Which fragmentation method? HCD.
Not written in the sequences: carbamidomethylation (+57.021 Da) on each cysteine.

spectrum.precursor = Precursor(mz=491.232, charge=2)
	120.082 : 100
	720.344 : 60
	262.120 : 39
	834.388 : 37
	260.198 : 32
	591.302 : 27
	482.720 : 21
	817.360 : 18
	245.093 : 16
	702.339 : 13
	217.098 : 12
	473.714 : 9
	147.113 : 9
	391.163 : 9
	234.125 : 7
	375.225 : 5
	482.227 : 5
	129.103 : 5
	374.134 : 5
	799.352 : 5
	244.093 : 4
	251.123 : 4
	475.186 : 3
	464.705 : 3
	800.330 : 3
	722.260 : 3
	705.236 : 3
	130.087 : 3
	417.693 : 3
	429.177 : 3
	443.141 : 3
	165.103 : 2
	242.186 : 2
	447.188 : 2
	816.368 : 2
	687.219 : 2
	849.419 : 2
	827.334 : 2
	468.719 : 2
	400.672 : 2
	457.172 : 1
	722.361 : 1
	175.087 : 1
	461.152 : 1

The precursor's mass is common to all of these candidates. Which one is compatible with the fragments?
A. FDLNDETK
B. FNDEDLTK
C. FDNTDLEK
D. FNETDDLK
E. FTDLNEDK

Which one? D, FNETDDLK.

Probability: 0.99
Peak identities: F immonium at 120.082, y6 at 720.344, b2 at 262.120, y7 at 834.388, y2 at 260.198, y5 at 591.302, p-NH3 2+ at 482.720, y7-NH3 at 817.360, b2-NH3 at 245.093, y6-H2O at 702.339, y1 at 147.113, b3 at 391.163, a2 at 234.125, y3 at 375.225, p-H2O 2+ at 482.227, y1-H2O at 129.103, b3-NH3 at 374.134, int. NE at 244.093, b4-NH3 at 475.186, b6 at 722.260, b6-NH3 at 705.236, y1-NH3 at 130.087, y7 2+ at 417.693, y2-H2O at 242.186, int. ETDD at 461.152